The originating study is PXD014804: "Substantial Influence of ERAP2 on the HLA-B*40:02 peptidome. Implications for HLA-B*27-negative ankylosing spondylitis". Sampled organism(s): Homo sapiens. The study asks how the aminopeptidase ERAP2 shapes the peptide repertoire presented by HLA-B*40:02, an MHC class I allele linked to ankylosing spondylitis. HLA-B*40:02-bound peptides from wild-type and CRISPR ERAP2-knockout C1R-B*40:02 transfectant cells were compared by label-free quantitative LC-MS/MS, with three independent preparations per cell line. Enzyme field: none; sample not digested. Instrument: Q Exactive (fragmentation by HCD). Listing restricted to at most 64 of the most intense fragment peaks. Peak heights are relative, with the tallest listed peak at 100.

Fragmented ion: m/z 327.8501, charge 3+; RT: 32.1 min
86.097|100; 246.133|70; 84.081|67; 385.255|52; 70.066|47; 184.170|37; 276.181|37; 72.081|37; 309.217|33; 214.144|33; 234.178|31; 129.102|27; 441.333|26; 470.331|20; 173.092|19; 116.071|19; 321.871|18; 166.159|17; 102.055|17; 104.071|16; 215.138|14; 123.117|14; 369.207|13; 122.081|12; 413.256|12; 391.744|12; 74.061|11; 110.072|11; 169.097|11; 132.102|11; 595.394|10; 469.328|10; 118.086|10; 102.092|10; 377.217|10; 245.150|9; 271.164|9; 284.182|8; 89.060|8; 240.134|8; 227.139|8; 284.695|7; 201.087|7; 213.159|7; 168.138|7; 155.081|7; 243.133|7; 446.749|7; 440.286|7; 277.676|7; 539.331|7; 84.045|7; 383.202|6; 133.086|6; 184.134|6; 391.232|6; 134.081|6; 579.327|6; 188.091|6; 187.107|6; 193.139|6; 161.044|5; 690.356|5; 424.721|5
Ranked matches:
#1 AELEKAHLA (80%)
Neutral mass: 980.528 Da
Marked peaks: 539.33 -> y5+ | 391.23 -> y7++ | 201.09 -> b2+ | 446.75 -> b8++ | 173.09 -> a2+ | 84.05 -> imm E-H2O | 84.08 -> imm K-NH3 | 86.10 -> imm L/I | 102.06 -> imm E | 110.07 -> imm H